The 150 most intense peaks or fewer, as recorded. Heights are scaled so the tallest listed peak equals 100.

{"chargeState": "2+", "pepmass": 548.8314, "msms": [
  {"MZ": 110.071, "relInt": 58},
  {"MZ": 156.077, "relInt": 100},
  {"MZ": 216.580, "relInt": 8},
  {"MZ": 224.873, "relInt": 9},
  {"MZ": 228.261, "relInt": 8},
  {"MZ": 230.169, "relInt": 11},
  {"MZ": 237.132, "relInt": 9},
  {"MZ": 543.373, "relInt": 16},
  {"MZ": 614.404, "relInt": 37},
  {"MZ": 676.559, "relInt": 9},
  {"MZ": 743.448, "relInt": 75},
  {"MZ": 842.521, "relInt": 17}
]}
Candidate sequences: {"[+229.1629]-LSIAEVVH": "99%"}
Mods: a TMT 6/10/11-plex tag on the N-terminus | Monoisotopic mass: 1095.6491 Da | Error: -0.8 ppm | Share of listed intensity explained: 88% | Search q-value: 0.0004 | From protein: Cyclin-G-associated kinase (GAK, O14976) | Residues: 304-311 | Observed mass: 1095.648 Da
Assignments: y1 (156.077); b5 (743.448); imm(H) (110.071); b4 (614.404); b6 (842.521); b3 (543.373); whole tag (230.169)

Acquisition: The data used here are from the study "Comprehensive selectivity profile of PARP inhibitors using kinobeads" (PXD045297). Sample from Homo sapiens. Sample details: material: lysate mix of HEK293, K-562, HepG2 cells and placenta; method: kinobeads pull-down, TMT labelled. The protease used was trypsin.